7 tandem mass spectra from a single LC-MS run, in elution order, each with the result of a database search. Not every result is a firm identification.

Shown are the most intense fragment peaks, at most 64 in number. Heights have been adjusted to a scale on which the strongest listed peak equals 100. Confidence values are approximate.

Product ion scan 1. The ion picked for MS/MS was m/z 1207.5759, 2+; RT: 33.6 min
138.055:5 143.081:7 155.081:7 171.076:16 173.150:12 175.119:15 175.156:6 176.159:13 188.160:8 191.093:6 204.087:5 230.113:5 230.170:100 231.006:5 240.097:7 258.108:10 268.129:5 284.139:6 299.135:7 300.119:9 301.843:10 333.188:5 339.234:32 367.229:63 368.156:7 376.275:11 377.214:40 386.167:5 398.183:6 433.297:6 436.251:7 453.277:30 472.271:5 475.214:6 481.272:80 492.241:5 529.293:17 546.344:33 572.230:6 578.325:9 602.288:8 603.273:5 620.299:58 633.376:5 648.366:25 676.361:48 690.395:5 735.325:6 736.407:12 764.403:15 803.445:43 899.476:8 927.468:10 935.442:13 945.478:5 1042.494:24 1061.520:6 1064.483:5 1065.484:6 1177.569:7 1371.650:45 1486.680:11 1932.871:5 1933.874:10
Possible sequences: {"(tmt)-HNPWYN(deam)GHIETVDQDTTR via the M+1 peak": 0.90}
Modifications: a TMT 6/10/11-plex tag on the N-terminus and deamidation on N6
Calculated mass: 2412.1297 Da
Matched intensity: 63%
Backbone bonds with an ion: 14 of 17
Residues the ladder does not order: G7-H8, T11-V12
Ions assigned:
y1 175.119
y3 377.214
y4 492.241
y5 620.299
y6 735.325
y8 935.442
y9 1064.483
y10 1177.569
y12 1371.650
y13 1486.680
y16 1932.871
b1 367.229
b2 481.272
b3 578.325
b4 764.403
b5 927.468
b6 1042.494
y4-NH3 475.214
y5-H2O 602.288
y5-NH3 603.273
a1 339.234
a2 453.277
a4 736.407
a5 899.476
internal PW 284.139
internal NPW 398.183
whole tag 230.170
y9 iso1 1065.484
y16 iso1 1933.874

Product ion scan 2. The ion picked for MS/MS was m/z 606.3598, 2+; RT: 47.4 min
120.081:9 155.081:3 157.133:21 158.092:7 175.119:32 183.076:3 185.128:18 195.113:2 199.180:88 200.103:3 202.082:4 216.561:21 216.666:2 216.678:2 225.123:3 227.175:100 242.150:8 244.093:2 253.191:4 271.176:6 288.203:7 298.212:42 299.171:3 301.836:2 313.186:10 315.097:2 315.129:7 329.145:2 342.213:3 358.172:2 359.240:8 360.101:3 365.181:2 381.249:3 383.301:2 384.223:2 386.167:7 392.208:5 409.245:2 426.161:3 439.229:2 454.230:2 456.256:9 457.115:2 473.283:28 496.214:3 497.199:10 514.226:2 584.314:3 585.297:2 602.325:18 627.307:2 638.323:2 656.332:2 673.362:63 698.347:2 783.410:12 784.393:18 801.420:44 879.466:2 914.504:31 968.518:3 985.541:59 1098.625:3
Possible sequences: {"LLALQAENALR": 0.99}
Modifications: none
Calculated mass: 1210.7034 Da
Matched intensity: 87%
Backbone bonds with an ion: 10 of 10
Residues the ladder does not order: none
Ions assigned:
y1 175.119
y2 288.203
y3 359.240
y4 473.283
y5 602.325
y6 673.362
y7 801.420
y8 914.504
y9 985.541
y10 1098.625
b2 227.175
b3 298.212
y1-NH3 158.092
y2-NH3 271.176
y3-NH3 342.213
y4-NH3 456.256
y5-H2O 584.314
y5-NH3 585.297
y6-NH3 656.332
y7-H2O 783.410
y7-NH3 784.393
y7-H2O++ 392.208
y9-NH3 968.518
a2 199.180
internal LA-CO 157.133
internal LA 185.128
internal QA 200.103
internal LQ 242.150
internal EN 244.093
internal NAL 299.171
internal ALQ 313.186
internal AEN 315.129
internal QAE 329.145
internal ALQA 384.223
internal AENA 386.167

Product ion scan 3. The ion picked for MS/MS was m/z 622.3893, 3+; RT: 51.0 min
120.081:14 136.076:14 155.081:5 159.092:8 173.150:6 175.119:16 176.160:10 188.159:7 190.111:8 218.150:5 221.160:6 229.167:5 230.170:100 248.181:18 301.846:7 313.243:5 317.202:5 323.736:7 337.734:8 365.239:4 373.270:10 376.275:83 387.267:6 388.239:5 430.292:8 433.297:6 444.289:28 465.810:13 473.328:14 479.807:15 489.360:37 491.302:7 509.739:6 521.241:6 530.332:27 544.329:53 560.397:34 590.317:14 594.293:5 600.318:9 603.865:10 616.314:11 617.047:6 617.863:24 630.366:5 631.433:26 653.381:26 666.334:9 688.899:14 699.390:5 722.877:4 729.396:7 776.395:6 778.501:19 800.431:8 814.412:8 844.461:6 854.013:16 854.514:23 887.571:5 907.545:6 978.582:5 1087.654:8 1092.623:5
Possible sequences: {"(tmt)-SK(tmt)VNAEFAALK(tmt)": 0.99}
Modifications: a TMT 6/10/11-plex tag on the N-terminus, a TMT 6/10/11-plex tag on K2 and a TMT 6/10/11-plex tag on K11
Calculated mass: 1864.1391 Da
Matched intensity: 57%
Backbone bonds with an ion: 10 of 10
Residues the ladder does not order: none
Ions assigned:
y1 376.275
y2 489.360
y3 560.397
y4 631.433
y5 778.501
y6 907.545
y7 978.582
y8 1092.623
b1 317.202
b2++ 337.734
b3++ 387.267
b4 887.571
b4++ 444.289
b5++ 479.807
b6 1087.654
b6++ 544.329
b7++ 617.863
b8++ 653.381
b9++ 688.899
immonium F 120.081
whole tag 230.170

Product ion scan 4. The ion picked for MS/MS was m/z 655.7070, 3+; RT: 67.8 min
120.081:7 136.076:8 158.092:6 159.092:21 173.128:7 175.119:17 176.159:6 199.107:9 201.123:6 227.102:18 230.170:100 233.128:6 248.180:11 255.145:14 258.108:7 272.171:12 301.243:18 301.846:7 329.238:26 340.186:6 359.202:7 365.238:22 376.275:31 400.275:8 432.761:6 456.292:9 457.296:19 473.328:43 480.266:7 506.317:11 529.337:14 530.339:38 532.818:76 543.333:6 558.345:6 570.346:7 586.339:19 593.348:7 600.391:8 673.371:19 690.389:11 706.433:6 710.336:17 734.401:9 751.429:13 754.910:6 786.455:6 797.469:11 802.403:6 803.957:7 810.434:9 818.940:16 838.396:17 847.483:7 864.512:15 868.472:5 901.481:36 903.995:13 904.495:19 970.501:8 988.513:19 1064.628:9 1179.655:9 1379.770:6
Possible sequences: {"(tmt)-EALEIDTK(tmt)C(cam)ASLR via the M+1 peak": 0.15, "(tmt)-VVRTVSHRSYNVYR": 0.10, "something else": 0.75}
More than one sequence is compatible with the scan.
Ions assigned, taking the likeliest candidate:
y1 175.119
y7 1064.628
y7++ 532.818
y8 1179.655
b3 543.333
y1-NH3 158.092
b10-H2O++ 786.455

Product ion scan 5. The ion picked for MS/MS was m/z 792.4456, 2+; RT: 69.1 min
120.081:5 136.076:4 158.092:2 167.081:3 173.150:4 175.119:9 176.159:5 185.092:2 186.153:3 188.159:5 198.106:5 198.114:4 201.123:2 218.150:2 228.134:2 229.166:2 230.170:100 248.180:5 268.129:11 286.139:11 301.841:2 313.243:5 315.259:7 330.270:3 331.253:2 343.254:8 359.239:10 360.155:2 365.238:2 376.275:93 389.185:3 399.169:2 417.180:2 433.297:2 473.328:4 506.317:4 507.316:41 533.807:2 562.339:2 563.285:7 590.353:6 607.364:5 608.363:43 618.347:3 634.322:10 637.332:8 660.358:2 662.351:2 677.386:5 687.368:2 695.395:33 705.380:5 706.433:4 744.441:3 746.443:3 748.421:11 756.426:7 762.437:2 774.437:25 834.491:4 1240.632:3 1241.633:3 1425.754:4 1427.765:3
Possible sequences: {"(tmt)-LYTVQFQDALR via the M+1 peak": 0.80, "something else": 0.20}
Ions assigned:
y1 175.119
y3 359.239
y10 1240.632
b1 343.254
b2 506.317
b3 607.364
b4 706.433
b5 834.491
y1-NH3 158.092
a1 315.259
immonium F 120.081
immonium Y 136.076
whole tag 230.170
b2 iso1 507.316
b3 iso1 608.363
y10 iso1 1241.633

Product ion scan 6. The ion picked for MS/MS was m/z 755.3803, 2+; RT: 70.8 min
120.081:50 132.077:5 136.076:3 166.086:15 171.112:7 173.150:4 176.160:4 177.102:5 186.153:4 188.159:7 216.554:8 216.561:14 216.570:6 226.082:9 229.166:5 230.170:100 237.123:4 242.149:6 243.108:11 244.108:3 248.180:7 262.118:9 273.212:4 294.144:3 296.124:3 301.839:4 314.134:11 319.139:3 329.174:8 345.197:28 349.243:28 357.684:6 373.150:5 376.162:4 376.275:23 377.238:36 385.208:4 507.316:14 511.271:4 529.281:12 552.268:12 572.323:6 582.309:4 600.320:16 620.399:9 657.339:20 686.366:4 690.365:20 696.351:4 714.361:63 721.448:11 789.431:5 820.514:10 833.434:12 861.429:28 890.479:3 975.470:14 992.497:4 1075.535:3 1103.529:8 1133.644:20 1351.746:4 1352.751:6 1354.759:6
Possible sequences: {"(tmt)-DPSAGGFNQLGAF": 0.99}
Modifications: a TMT 6/10/11-plex tag on the N-terminus
Calculated mass: 1508.7462 Da
Matched intensity: 54%
Backbone bonds with an ion: 11 of 12
Residues the ladder does not order: P2-S3
Ions assigned:
y1 166.086
y2 237.123
y3 294.144
b1 345.197
b3 529.281
b4 600.320
b5 657.339
b6 714.361
b7 861.429
b8 975.470
b9 1103.529
b3-H2O 511.271
b4-H2O 582.309
b6-H2O 696.351
a4 572.323
a6 686.366
a7 833.434
a9 1075.535
internal LGA 242.149
internal GGF 262.118
internal GFN 319.139
internal GGFN 376.162
immonium F 120.081
whole tag 230.170

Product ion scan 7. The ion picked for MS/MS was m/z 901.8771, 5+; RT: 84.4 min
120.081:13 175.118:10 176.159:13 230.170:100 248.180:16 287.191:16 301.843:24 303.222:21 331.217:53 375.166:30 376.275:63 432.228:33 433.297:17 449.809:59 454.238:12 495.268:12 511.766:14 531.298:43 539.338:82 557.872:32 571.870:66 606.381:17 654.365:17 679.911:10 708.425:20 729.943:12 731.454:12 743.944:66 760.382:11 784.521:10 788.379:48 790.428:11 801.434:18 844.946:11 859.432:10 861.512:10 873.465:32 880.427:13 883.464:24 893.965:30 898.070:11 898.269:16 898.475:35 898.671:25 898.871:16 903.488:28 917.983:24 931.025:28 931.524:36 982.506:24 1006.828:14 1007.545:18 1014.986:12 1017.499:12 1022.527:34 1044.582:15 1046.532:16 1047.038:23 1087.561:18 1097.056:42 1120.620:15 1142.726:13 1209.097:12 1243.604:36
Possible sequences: {"(tmt)-TPLK(tmt)PFSFGAPYN(-nh3)LNSHTQEFSK(tmt)PEDTFDYK(tmt)": 0.60, "(tmt)-TPLK(tmt)PFSFGAPYNLN(-nh3)SHTQEFSK(tmt)PEDTFDYK(tmt)": 0.05, "something else": 0.35}
The peaks do not settle the modification site.
Ions assigned, taking the likeliest candidate:
y1 376.275
y2 539.338
y3 654.365
y4 801.434
y6 1017.499
y8 1243.604
y11++ 917.983
y12++ 982.506
y13++ 1046.532
y14++ 1097.056
y16++ 1209.097
b1 331.217
b4++ 449.809
b6 1142.726
b6++ 571.870
b7-H2O++ 606.381
b8-H2O++ 679.911
b9-H2O++ 708.425
b10-H2O++ 743.944
a1 303.222
parent-H2O^5 898.269
parent-NH3^5 898.475
immonium F 120.081
whole tag 230.170
parent-NH3^5 iso1 898.671
parent-NH3^5 iso2 898.871
y13++ iso1 1047.038

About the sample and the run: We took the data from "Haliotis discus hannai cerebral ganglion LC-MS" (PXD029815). The sample is from Haliotis discus hannai. Experimental condition: run type: fraction series; material: cerebral ganglion; time of day: 00:00 (group D) and 12:00 (group L) mixed in TMT set. Proteins were cut into peptides with trypsin. MS instrument: LTQ FT | fragmentation: HCD.